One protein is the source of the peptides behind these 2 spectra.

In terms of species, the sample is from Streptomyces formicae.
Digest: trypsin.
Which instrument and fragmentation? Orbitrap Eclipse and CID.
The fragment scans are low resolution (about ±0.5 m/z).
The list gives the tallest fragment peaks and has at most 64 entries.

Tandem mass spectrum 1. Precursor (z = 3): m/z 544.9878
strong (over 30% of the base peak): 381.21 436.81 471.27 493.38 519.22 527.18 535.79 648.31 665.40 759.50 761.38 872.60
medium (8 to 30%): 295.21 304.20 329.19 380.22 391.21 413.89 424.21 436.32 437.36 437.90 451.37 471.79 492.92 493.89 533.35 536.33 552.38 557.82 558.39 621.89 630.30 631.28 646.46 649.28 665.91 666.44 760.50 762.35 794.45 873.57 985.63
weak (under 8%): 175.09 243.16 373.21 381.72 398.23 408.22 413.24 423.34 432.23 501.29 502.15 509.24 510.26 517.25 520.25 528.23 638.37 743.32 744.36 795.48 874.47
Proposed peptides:
1. (+304.21)-ILDLLLEQSER (0.99)
Fragment assignments:
175.09: y1
304.20: y2
373.21: y3-H2O
381.21: y6++
391.21: y3
436.81: b5++
493.38: b6++
501.29: y4-H2O
519.22: y4
520.25: y4 isotope
557.82: b7++
621.89: b8++
630.30: y5-H2O
646.46: b3
648.31: y5
649.28: y5 isotope
665.40: b9++
759.50: b4
760.50: b4 isotope
761.38: y6
762.35: y6 isotope
872.60: b5
873.57: b5 isotope
985.63: b6

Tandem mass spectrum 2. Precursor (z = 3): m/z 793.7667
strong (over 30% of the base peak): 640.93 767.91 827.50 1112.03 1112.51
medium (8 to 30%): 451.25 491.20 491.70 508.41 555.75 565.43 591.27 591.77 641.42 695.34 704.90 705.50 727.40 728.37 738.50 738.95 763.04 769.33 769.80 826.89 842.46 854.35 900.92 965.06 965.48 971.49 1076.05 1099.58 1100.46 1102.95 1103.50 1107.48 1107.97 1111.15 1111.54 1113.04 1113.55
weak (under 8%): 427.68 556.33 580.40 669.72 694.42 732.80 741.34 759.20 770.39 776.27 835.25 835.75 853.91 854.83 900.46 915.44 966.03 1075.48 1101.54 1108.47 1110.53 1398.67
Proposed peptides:
1. (+304.21)-EK(+304.21)DEAVGAEDFEK(+304.21) (0.99)
Fragment assignments:
451.25: y1
491.20: b3++
555.75: b4++
580.40: y2
640.93: b6++
669.72: b7++
704.90: b8++
727.40: y3
728.37: y3 isotope
769.80: b9++
826.89: b10++
842.46: y4
900.92: b11++
971.49: y5
1099.58: y7
1100.46: y7 isotope
1110.53: b4
1398.67: y10

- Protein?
  ATP-dependent Clp protease ATP-binding subunit ClpA (KY5_7762c, A0A291QLR8).

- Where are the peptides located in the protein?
  EKDEAVGAEDFEK (459-471), ILDLLLEQSER (740-750).

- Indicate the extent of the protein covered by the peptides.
  Residues covered: 24; residues in the protein: 828; coverage: 3%.